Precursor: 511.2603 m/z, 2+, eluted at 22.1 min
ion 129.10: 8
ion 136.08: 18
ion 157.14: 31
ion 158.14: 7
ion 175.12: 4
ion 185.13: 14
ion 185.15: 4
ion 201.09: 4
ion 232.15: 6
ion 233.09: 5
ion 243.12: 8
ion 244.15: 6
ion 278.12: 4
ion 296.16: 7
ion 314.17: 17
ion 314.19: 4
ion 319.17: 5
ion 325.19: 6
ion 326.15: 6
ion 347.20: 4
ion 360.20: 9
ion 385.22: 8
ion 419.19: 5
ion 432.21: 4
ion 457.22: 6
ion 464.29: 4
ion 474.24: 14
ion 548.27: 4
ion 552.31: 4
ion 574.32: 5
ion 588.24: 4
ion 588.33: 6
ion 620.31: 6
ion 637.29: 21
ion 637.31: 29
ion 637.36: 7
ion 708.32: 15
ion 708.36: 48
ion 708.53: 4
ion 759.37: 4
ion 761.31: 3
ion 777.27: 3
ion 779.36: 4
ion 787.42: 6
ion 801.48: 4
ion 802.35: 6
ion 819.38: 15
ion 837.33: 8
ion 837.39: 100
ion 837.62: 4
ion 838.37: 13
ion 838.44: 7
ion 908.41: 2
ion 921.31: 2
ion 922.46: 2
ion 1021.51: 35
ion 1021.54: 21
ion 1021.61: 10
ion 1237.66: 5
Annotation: y1+ (175.12), y3+ (360.20), y4+ (474.24), y5+ (637.31), y7+ (837.39), y7++ (419.19), b2+ (185.13), b3+ (314.17), b5+ (548.27), y4-NH3+ (457.22), y7-H2O+ (819.38), b3-H2O+ (296.16), a2+ (157.14), prec+ (1021.51), int. EA (201.09), int. YN (278.12)
Candidate peptides:
1. AIEAYNQGR (99%)
Modifications: none
Monoisotopic mass: 1020.4989 Da
Precursor error: +7.0 ppm
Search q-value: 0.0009
Organism: Mus musculus
Order not fixed by the main ion series: A1-I2, Q7-G8

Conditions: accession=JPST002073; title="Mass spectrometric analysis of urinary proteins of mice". The analysed material came from Mus musculus. Sample details: material: urine. Digestion of the proteins employed trypsin. Measurements were performed with TripleTOF 5600 as the instrument.